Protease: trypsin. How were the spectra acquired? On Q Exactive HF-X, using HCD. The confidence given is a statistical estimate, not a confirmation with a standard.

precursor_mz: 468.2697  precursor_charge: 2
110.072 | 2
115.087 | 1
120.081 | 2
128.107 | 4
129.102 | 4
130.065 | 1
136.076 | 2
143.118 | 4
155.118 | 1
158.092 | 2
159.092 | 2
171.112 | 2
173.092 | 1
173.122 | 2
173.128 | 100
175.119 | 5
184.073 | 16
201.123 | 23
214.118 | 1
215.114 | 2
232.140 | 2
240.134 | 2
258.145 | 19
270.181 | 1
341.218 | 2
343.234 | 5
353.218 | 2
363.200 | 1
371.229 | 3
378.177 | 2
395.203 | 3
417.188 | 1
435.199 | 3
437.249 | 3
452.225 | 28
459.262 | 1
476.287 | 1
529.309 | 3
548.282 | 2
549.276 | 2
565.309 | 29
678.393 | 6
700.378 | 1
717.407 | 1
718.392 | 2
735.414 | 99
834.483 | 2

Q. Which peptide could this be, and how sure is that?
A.
1. TVGLLGYGR, 99%

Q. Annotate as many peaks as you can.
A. 136.08 imm(Y) | 143.12 internal GL-CO | 158.09 y1-NH3 | 171.11 internal GL | 173.13 a2 | 175.12 y1 | 201.12 b2 | 215.11 y2-NH3 | 232.14 y2 | 240.13 b3-H2O | 258.15 b3 | 270.18 internal VGL | 341.22 internal GLLG | 343.23 a4 | 353.22 b4-H2O | 371.23 b4 | 378.18 y3-NH3 | 395.20 y3 | 435.20 y4-NH3 | 452.23 y4 | 459.26 p-H2O++ | 548.28 y5-NH3 | 565.31 y5 | 678.39 y6 | 718.39 y7-NH3 | 735.41 y7 | 834.48 y8

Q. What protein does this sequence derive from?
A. D-3-phosphoglycerate dehydrogenase, D-isomer-specific 2-hydroxy acid dehydrogenase superfamily (A0A0F7SSJ9), residues 166 to 174.

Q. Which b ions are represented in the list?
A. b2, b3 and b4.